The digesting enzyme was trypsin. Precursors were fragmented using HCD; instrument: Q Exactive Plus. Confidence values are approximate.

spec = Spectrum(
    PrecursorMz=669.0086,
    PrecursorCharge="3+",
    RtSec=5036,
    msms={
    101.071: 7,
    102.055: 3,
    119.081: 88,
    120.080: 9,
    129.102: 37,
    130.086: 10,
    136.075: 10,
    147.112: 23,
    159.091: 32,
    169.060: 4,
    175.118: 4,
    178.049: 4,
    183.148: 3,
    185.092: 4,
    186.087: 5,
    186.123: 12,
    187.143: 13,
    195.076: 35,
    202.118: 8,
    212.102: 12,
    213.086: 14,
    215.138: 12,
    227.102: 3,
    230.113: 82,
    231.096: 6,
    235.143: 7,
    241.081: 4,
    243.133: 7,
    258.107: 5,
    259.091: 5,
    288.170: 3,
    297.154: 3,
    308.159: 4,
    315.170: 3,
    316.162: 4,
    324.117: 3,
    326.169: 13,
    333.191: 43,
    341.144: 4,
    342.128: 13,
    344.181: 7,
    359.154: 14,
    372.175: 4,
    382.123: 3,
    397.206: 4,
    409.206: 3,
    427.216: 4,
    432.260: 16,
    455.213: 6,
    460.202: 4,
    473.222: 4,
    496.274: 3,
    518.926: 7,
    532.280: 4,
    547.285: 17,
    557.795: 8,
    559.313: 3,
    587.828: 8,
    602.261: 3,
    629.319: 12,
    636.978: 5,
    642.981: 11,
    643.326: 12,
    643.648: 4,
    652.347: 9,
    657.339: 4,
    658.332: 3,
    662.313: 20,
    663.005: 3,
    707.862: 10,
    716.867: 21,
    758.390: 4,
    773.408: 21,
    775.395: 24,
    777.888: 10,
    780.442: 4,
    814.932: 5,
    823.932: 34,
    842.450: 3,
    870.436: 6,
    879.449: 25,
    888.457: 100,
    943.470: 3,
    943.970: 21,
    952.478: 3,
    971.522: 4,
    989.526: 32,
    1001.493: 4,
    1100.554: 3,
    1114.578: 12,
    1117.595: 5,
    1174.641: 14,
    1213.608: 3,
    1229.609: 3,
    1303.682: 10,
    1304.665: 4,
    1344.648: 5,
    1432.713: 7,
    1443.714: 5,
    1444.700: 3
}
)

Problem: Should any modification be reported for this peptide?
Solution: Nope.

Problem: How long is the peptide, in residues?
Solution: The peptide has 17 residues.

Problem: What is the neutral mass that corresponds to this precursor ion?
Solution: Neutral mass: 2004.004 Da; formula: (m/z − 1.00728) × 3.

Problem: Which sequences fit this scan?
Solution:
#1 TQETLEEGKTLIDDVWK, probability 99%

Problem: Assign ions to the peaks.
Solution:
888.457 → y(15)^2
230.113 → b(2)
333.191 → y(2)
129.102 → y(1)-18
823.932 → y(14)^2
159.091 → immonium W
989.526 → y(8)
879.449 → y(15)-18^2
775.395 → y(6)
147.112 → y(1)
773.408 → y(13)^2
943.970 → y(16)-17^2
716.867 → y(12)^2
662.313 → y(5)
547.285 → y(4)
432.260 → y(3)
1174.641 → y(10)
359.154 → b(3)
213.086 → b(2)-17
342.128 → b(3)-17
187.143 → internal TL-28
326.169 → internal ETL-18
186.123 → internal GK
212.102 → b(2)-18
215.138 → internal TL
707.862 → y(12)-18^2
130.086 → y(1)-17
1303.682 → y(11)
652.347 → y(11)^2
202.118 → a(2)
587.828 → y(10)^2
243.133 → internal LE
101.071 → immonium Q
344.181 → internal ETL
231.096 → internal ET
814.932 → y(14)-18^2
259.091 → internal EE
258.107 → internal QE
971.522 → y(8)-18
316.162 → y(2)-17
460.202 → b(4)
341.144 → b(3)-18
241.081 → internal EE-18
372.175 → internal LEE
473.222 → internal ETLE
952.478 → y(16)^2
102.055 → immonium E
559.313 → y(9)^2
943.470 → y(16)-18^2
663.005 → precursor-18^3